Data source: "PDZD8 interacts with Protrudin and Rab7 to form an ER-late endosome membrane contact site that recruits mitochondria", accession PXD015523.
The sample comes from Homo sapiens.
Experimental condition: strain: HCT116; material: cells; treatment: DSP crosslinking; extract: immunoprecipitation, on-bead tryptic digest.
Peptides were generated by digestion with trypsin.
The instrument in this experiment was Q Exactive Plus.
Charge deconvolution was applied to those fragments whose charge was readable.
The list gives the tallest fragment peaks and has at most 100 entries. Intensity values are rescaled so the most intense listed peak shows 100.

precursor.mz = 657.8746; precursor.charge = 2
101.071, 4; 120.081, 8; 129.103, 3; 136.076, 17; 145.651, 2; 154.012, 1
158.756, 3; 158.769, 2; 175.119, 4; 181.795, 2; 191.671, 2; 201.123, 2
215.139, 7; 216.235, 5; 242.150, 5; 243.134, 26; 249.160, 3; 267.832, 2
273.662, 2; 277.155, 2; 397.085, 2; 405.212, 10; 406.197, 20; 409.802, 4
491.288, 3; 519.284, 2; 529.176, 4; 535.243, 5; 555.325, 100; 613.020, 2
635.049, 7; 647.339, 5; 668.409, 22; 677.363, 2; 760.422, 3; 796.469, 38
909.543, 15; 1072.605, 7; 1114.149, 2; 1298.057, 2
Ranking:
1. LEYLQIPPVSR (prob. 99%)
Chemical formula: C61H99N15O17 | Mass error: +0.2 ppm | Backbone bonds with an ion: 6 of 10 | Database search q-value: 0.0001 | From protein: Derlin-2 (DERL2, Q9GZP9) | Location: 8-18 | Organism: Homo sapiens | Neutral mass: 1313.735 Da | Order taken from the database: L1-E2, P7-S10
Identified fragments: 175.119 y1, 555.325 y5, 668.409 y6, 796.469 y7, 909.543 y8, 1072.605 y9, 243.134 b2, 406.197 b3, 519.284 b4, 647.339 b5, 760.422 b6, 215.139 a2, 491.288 a4, 242.150 internal LQ, 249.160 internal YL-CO, 277.155 internal YL, 405.212 internal YLQ, 101.071 Q immonium, 136.076 Y immonium